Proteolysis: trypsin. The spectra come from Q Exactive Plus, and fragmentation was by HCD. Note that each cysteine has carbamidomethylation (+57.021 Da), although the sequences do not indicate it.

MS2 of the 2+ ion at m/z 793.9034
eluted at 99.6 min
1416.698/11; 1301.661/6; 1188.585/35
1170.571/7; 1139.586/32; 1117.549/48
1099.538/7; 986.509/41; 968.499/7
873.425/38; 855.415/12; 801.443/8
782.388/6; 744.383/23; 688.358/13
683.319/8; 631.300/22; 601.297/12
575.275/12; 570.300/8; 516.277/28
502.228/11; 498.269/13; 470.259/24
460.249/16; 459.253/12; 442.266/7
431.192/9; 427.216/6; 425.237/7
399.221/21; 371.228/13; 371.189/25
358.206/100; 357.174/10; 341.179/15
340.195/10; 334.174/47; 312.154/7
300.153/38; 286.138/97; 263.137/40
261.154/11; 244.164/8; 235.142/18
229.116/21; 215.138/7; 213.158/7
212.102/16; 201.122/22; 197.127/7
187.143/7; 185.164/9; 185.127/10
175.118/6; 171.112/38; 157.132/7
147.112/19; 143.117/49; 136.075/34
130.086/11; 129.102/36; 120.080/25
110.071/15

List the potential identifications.
AVDLAMIELDGTPNK
Probability: 90%
Also possible: none

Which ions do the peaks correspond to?
129.102 [y1-H2O], 130.086 [y1-NH3], 143.117 [a2], 147.112 [y1], 157.132 [int(LA-CO)], 171.112 [b2], 185.127 [int(LA)], 201.122 [int(DL-CO)], 212.102 [int(PN)], 229.116 [int(DL)], 261.154 [y2], 286.138 [b3], 300.153 [int(DLA)], 340.195 [y3-H2O], 341.179 [y3-NH3], 358.206 [y3], 371.228 [a4], 399.221 [b4], 431.192 [int(DLAM)], 442.266 [a5], 459.253 [y4], 470.259 [b5], 516.277 [y5], 601.297 [b6], 631.300 [y6], 744.383 [y7], 855.415 [y8-H2O], 873.425 [y8], 968.499 [y9-H2O], 986.509 [y9], 1099.538 [y10-H2O], 1117.549 [y10], 1170.571 [y11-H2O], 1188.585 [y11], 1301.661 [y12], 1416.698 [y13]
Likely interfering peptide: ATDSAVLHDYDGSFVILDSTPR [z=3] - 175.118 [y1], 460.249 [y4], 575.275 [y5], 688.358 [y6], 801.443 [y7]